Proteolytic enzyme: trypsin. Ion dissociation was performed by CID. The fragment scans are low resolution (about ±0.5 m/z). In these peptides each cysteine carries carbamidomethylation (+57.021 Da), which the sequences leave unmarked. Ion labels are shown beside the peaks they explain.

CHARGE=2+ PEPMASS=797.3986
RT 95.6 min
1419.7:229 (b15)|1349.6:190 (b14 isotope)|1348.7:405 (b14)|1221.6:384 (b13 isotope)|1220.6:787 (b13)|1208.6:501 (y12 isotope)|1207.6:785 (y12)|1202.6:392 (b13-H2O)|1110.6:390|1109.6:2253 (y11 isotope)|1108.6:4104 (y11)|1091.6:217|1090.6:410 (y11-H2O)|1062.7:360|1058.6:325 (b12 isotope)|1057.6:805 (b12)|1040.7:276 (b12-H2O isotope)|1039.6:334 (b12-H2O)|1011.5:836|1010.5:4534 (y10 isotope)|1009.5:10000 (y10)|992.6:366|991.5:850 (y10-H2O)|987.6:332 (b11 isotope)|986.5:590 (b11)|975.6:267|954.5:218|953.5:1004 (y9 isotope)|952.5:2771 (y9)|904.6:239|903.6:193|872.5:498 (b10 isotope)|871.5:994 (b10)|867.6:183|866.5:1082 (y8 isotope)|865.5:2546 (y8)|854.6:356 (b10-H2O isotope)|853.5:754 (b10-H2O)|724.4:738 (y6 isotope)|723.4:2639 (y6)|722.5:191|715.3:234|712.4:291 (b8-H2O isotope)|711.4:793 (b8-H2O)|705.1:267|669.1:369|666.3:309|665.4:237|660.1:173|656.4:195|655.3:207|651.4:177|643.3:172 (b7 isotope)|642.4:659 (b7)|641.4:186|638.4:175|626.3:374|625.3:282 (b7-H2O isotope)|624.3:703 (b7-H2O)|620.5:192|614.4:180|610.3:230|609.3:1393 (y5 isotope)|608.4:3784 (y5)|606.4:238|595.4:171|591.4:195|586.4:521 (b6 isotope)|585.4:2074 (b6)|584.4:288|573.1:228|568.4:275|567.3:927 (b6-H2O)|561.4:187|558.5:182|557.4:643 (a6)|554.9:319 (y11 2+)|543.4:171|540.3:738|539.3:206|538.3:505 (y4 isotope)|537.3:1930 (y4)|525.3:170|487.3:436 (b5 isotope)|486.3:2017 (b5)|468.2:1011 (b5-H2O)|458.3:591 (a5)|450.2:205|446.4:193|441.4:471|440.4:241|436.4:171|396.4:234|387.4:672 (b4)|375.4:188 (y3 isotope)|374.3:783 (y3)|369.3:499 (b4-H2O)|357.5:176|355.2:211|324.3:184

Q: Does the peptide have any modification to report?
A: No, there is none to report.

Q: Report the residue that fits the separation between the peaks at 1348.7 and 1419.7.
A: Gap 71.0: alanine (A), residue mass 71.0.

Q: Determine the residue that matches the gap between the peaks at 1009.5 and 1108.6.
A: The separation is 99.1, consistent with valine (V) at residue mass 99.1.

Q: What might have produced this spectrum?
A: SGLEVVGSAADAYQAR
Certainty: firm

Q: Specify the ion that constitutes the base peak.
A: The identity of the m/z 1009.5 peak is y10: the last 10 residues (GSAADAYQAR), charge 1+.

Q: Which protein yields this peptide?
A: Probable chemoreceptor glutamine deamidase CheD (cheD, A0A1Z3NBQ4, Bdellovibrio bacteriovorus), residues 192 to 207.

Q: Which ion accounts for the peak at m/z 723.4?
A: What appears at m/z 723.4 is y6, namely the last 6 residues (DAYQAR), charge 1+.

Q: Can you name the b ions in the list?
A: b4, b5, b6, b7, b10, b11, b12, b13, b14 and b15.